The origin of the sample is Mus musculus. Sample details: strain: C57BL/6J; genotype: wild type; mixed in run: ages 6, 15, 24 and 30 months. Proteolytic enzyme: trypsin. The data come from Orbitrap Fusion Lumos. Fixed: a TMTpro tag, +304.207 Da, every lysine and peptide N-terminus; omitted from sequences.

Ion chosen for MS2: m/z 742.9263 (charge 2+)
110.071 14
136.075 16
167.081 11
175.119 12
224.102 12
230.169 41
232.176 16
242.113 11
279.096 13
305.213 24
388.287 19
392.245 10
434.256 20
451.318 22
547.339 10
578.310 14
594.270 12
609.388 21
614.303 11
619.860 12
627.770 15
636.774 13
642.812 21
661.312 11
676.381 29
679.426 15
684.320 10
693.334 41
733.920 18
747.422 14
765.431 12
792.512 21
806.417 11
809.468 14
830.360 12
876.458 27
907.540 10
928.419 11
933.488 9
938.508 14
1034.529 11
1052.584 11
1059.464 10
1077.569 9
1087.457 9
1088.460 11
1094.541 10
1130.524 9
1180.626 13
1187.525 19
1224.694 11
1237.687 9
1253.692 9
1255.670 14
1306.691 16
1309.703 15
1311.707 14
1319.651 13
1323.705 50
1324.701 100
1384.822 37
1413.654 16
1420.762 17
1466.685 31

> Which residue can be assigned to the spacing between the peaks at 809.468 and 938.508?
Delta = 129.040; match: glutamate (E) (residue mass 129.043).

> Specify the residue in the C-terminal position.
Lysine, written K.

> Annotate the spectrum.
* 305.21 = whole tag
* 434.26 = b1
* 451.32 = y1
* 547.34 = b2
* 609.39 = y3
* 676.38 = b3
* 733.92 = prec-H2O(2+)
* 747.42 = b4
* 809.47 = y5
* 876.46 = b5
* 933.49 = b6
* 938.51 = y6
* 1034.53 = b7

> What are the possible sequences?
ELEAEGTK
Probability: 99%